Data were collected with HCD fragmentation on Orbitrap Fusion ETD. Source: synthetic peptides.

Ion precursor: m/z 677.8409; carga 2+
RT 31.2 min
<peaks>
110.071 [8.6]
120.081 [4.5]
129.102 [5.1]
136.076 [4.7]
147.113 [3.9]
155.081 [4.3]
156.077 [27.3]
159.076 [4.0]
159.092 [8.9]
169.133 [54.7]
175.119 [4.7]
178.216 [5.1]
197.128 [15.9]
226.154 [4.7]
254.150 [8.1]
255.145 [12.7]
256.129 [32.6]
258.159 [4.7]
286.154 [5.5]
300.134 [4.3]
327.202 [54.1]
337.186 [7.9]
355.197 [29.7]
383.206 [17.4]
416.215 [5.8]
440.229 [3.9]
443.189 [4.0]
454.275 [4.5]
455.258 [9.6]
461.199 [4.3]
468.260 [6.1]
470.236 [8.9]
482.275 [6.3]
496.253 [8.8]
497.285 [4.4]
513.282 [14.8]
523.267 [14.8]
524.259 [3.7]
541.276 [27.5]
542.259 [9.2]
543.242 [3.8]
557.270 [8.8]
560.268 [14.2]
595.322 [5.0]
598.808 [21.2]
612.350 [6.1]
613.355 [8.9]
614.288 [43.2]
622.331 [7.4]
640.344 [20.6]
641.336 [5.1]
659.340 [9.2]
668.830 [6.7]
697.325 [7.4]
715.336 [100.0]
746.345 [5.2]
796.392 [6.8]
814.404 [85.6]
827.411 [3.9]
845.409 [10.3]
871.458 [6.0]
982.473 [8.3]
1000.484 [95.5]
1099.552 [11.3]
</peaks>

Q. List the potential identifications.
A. TGPVWVTGSSQVH
Confidence: 99%
Competing matches: none

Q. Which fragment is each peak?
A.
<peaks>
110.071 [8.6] [immonium H]
120.081 [4.5] [?]
129.102 [5.1] [?]
136.076 [4.7] [?]
147.113 [3.9] [?]
155.081 [4.3] [internal GP]
156.077 [27.3] [y1]
159.076 [4.0] [b2]
159.092 [8.9] [immonium W]
169.133 [54.7] [internal PV-CO]
175.119 [4.7] [?]
178.216 [5.1] [?]
197.128 [15.9] [internal PV]
226.154 [4.7] [?]
254.150 [8.1] [internal GPV]
255.145 [12.7] [y2]
256.129 [32.6] [b3]
258.159 [4.7] [internal VW-CO]
286.154 [5.5] [internal VW]
300.134 [4.3] [?]
327.202 [54.1] [a4]
337.186 [7.9] [b4-H2O]
355.197 [29.7] [b4]
383.206 [17.4] [y3]
416.215 [5.8] [?]
440.229 [3.9] [internal GPVW]
443.189 [4.0] [?]
454.275 [4.5] [?]
455.258 [9.6] [?]
461.199 [4.3] [?]
468.260 [6.1] [?]
470.236 [8.9] [y4]
482.275 [6.3] [internal PVWV]
496.253 [8.8] [?]
497.285 [4.4] [?]
513.282 [14.8] [a5]
523.267 [14.8] [b5-H2O]
524.259 [3.7] [?]
541.276 [27.5] [b5]
542.259 [9.2] [?]
543.242 [3.8] [?]
557.270 [8.8] [y5]
560.268 [14.2] [?]
595.322 [5.0] [?]
598.808 [21.2] [y11^2]
612.350 [6.1] [a6]
613.355 [8.9] [?]
614.288 [43.2] [y6]
622.331 [7.4] [b6-H2O]
640.344 [20.6] [b6]
641.336 [5.1] [b6 iso1]
659.340 [9.2] [?]
668.830 [6.7] [parent-H2O^2]
697.325 [7.4] [y7-H2O]
715.336 [100.0] [y7]
746.345 [5.2] [?]
796.392 [6.8] [y8-H2O]
814.404 [85.6] [y8]
827.411 [3.9] [?]
845.409 [10.3] [?]
871.458 [6.0] [?]
982.473 [8.3] [y9-H2O]
1000.484 [95.5] [y9]
1099.552 [11.3] [y10]
</peaks>

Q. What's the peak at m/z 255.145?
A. mz=255.145; ion=y2; description=the last 2 residues (VH), charge 1+